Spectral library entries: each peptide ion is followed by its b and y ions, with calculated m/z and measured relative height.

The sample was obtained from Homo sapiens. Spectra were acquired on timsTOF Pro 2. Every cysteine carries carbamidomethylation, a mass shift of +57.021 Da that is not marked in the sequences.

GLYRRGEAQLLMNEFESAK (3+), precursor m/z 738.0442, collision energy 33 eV
305.182 <9331> "y3"
710.336 <4951> "y6"
816.420 <7236> "b14(2+)"
824.378 <9238> "y7"
832.442 <7236> "b7"
954.475 <7236> "b16(2+)"
1033.510 <7617> "b18(2+)"
1181.587 <10000> "y10"

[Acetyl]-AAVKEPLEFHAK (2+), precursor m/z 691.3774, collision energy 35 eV
284.160 <3694> "b3"
355.209 <10000> "y3"
412.255 <3918> "b4"
541.298 <4009> "b5"
631.320 <2703> "y5"
841.457 <3647> "y7"
880.477 <3064> "b8"
970.499 <3108> "y8"
1027.546 <1937> "b9"
1098.594 <3828> "y9"
1164.605 <2433> "b10"

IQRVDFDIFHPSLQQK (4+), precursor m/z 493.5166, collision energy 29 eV
275.171 <5767> "y2"
419.233 <10000> "y7(2+)"
492.767 <5889> "y8(2+)"
516.314 <4111> "y4"
603.346 <5522> "y5"
700.399 <6133> "y6"
728.373 <8955> "b12(2+)"
865.455 <2883> "y14(2+)"
874.442 <5278> "b7"
929.484 <552> "y15(2+)"
1134.594 <1718> "b9"